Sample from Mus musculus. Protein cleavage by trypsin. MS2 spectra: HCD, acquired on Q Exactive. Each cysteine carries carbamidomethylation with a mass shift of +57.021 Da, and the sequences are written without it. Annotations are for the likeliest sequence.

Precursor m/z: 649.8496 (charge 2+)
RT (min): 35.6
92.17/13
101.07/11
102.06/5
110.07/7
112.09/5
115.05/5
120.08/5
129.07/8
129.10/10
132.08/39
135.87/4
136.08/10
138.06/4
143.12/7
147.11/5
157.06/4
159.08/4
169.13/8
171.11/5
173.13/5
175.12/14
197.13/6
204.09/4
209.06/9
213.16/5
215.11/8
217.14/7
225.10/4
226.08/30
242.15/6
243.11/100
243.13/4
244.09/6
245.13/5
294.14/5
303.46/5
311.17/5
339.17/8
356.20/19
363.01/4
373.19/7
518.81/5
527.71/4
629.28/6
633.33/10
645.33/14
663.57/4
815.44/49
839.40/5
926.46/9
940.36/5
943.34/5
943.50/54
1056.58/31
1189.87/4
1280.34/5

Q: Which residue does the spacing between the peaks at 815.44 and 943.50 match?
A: Measured gap 128.06 versus residue mass 128.06: a match to glutamine (Q).

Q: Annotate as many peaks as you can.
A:
- y(1)+ +R, 175.12
- y(5)+, 645.33
- y(7)+ +GL, 815.44
- y(8)+ +Q, 943.50
- y(9)+ +I, 1056.58
- b(2)+ +NQ, 243.11
- b(3)+ +I, 356.20
- b(2)-H2O+, 225.10
- b(2)-NH3+, 226.08
- b(3)-NH3+, 339.17
- a(2)+, 215.11
- int. GL-CO, 143.12
- int. GL, 171.11
- int. QI, 242.15
- imm. Q, 101.07
- imm. E, 102.06
- imm. R-NH3, 112.09

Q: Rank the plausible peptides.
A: NQIQGLQENVR (confidence 0.99)

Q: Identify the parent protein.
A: Small G protein signaling modulator 1 (Sgsm1, Q8BPQ7), residues 103 to 113.

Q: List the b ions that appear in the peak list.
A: b2 and b3.

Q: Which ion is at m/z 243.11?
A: The peak at m/z 243.11 is b(2)+: the first 2 residues (NQ), charge 1+.